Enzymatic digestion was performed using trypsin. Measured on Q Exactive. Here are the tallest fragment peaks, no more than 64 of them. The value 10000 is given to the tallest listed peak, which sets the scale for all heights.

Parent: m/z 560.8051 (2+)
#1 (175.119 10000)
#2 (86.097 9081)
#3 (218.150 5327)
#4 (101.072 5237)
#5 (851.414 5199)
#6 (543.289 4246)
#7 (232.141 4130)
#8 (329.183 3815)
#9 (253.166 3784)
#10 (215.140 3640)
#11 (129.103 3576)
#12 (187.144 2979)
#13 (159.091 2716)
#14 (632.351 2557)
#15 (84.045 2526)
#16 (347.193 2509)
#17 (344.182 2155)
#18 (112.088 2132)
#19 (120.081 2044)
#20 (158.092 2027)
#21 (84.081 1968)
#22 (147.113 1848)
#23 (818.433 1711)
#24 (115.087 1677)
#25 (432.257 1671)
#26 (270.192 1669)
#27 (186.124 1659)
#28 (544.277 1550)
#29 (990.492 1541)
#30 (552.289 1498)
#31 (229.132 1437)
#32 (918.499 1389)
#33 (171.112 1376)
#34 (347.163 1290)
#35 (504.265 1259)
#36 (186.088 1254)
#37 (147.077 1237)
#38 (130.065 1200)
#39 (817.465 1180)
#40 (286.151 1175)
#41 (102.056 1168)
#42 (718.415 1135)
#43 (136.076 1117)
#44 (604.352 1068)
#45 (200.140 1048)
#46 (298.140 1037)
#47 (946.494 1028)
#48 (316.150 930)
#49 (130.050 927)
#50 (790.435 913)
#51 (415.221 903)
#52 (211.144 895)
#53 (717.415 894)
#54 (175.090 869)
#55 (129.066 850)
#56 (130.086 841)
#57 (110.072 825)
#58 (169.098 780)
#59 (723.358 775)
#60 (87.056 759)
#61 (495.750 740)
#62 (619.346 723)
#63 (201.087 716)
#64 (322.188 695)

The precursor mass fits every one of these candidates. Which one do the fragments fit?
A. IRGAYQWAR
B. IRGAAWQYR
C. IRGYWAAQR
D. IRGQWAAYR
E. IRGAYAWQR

(E)
Counting the matched b and y ions gives 6 for A, 6 for B, 6 for C, 5 for D and 8 for E.

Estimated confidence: firm, 99%
Fragment annotation: 84.045 immonium Q-NH3 | 86.097 immonium L/I | 101.072 immonium Q | 112.088 immonium R-NH3 | 136.076 immonium Y | 158.092 y1-NH3+ | 159.091 immonium W | 175.119 y1+ | 253.166 b2-NH3+ | 270.192 b2+ | 286.151 y2-NH3+ | 495.750 y8-NH3++ | 504.265 y8++ | 552.289 parent-NH3++ | 632.351 b6+ | 723.358 y5+ | 790.435 a7+ | 818.433 b7+ | 851.414 y7+ | 918.499 a8+ | 946.494 b8+ | 990.492 y8-NH3+